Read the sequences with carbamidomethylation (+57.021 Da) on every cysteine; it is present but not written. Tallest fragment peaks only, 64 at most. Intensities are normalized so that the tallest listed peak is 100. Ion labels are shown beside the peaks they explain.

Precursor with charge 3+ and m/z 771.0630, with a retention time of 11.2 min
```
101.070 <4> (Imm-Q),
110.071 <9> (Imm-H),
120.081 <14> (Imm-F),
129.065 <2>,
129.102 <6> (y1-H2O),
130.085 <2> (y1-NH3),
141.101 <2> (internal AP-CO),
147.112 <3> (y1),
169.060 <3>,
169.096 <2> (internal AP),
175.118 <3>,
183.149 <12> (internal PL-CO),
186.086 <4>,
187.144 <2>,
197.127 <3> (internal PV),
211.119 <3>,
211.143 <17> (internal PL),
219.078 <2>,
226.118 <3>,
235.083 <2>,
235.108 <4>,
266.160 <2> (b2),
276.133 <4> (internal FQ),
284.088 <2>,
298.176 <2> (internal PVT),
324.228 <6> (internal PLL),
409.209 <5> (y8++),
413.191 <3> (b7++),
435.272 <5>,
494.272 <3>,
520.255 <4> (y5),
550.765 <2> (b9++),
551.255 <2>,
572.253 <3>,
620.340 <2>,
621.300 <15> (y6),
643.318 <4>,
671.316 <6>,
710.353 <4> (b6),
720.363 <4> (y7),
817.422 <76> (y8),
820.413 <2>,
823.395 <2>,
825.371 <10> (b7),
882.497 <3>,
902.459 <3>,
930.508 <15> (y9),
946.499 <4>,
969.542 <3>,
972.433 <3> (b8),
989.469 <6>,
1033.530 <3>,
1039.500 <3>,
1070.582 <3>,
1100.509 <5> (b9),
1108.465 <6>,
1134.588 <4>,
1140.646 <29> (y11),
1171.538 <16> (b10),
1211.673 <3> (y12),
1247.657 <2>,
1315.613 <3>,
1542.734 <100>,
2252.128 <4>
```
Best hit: HKDETVDFQAPLLPVTCGGVK [0.99]
Mods: only the fixed ones; Calculated mass: 2310.1678 Da; Precursor error: -0.3 ppm

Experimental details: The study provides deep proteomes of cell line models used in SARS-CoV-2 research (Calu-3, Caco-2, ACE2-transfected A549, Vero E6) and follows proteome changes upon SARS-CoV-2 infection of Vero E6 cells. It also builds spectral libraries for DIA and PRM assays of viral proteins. Conditions of this sample: material: cells. Digested with trypsin. Analysis was carried out on Orbitrap Fusion Lumos.